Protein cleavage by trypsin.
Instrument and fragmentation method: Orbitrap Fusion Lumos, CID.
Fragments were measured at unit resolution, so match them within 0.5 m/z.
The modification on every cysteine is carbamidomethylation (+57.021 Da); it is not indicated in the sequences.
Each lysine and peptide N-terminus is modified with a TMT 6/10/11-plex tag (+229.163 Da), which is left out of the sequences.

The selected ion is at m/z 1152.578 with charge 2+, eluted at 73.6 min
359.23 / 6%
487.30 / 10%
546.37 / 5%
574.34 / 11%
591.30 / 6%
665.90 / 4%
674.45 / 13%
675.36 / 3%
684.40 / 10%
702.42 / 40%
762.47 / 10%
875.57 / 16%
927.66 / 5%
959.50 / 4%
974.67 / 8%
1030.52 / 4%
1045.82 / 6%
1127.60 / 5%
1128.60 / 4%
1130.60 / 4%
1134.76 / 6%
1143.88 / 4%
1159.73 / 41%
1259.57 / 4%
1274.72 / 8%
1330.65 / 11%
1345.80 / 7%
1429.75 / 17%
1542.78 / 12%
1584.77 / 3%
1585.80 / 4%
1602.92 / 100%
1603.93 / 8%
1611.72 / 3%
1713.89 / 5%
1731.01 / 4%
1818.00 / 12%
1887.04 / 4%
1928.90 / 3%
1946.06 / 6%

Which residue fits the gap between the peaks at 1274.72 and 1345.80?
They sit 71.08 apart, and that matches alanine (A) (residue mass 71.04).

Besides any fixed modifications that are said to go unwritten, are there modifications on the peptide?
No, none.

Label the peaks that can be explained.
762.47 (y_8+), 875.57 (y_9+ +L), 974.67 (y_10+ +V), 1045.82 (y_11+ +A), 1159.73 (y_12+ +N), 1274.72 (y_13+ +D), 1345.80 (y_14+ +A), 1602.92 (y_16+ +PC), 1731.01 (y_17+ +Q), 1818.00 (y_18+ +S), 1946.06 (y_19+ +Q), 359.23 (b_1+ +E), 487.30 (b_2+ +Q), 574.34 (b_3+ +S), 702.42 (b_4+ +Q), 959.50 (b_6+ +PC), 1030.52 (b_7+ +A), 1259.57 (b_9+ +DN), 1330.65 (b_10+ +A), 1429.75 (b_11+ +V), 1542.78 (b_12+ +L), 1887.04 (b_16+), 1584.77 (y_16-H2O+), 1585.80 (y_16-NH3+), 1713.89 (y_17-NH3+), 1928.90 (y_19-NH3+), 684.40 (b_4-H2O+), 1127.60 (b_8-H2O+), 1611.72 (b_13-H2O+), 546.37 (a_3+), 674.45 (a_4+), 1143.88 (precursor-H2O++), 1603.93 (y_16+ isotope)

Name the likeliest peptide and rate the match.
{"EQSQPCADNAVLSSGLTAAR": "confident"}

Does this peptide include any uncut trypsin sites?
No site was missed.